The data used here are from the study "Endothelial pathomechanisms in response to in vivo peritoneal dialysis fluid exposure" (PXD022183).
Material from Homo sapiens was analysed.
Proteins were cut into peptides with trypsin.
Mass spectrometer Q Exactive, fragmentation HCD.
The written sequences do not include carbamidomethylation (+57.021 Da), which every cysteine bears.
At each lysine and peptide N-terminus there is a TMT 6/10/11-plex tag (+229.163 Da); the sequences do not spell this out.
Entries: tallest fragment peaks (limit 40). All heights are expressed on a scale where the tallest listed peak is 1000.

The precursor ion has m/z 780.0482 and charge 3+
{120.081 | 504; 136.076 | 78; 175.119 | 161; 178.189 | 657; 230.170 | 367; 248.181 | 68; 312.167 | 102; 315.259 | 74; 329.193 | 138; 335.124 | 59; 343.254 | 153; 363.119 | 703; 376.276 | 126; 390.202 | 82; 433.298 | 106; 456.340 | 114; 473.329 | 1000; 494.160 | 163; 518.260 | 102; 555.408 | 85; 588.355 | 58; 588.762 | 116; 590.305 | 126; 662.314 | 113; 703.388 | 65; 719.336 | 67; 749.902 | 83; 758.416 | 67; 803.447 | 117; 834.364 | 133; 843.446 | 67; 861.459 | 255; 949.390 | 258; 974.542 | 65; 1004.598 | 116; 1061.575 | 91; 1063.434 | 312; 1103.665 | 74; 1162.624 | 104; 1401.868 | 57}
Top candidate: CQGSGDDNLTSLGTLNFPGR (0.99)
Modified residues: only the fixed ones | Elemental formula: C94[13C]4H157N28[15N]O35S | Error: +0.2 ppm | Explained intensity: 43% | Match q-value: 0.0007 | Order taken from the database: G3-S4, G13-T14, N16-F17, P18-G19
Labelled peaks:
{120.081 | 504 immonium F; 136.076 | 78 unassigned; 175.119 | 161 y1; 178.189 | 657 unassigned; 230.170 | 367 tag ion; 248.181 | 68 unassigned; 312.167 | 102 y3-NH3; 315.259 | 74 unassigned; 329.193 | 138 y3; 335.124 | 59 unassigned; 343.254 | 153 unassigned; 363.119 | 703 unassigned; 376.276 | 126 unassigned; 390.202 | 82 b1; 433.298 | 106 unassigned; 456.340 | 114 unassigned; 473.329 | 1000 unassigned; 494.160 | 163 unassigned; 518.260 | 102 b2; 555.408 | 85 unassigned; 588.355 | 58 unassigned; 588.762 | 116 unassigned; 590.305 | 126 y5; 662.314 | 113 b4; 703.388 | 65 y6; 719.336 | 67 b5; 749.902 | 83 unassigned; 758.416 | 67 unassigned; 803.447 | 117 unassigned; 834.364 | 133 b6; 843.446 | 67 y8-H2O; 861.459 | 255 y8; 949.390 | 258 b7; 974.542 | 65 y9; 1004.598 | 116 unassigned; 1061.575 | 91 y10; 1063.434 | 312 b8; 1103.665 | 74 unassigned; 1162.624 | 104 y11; 1401.868 | 57 unassigned}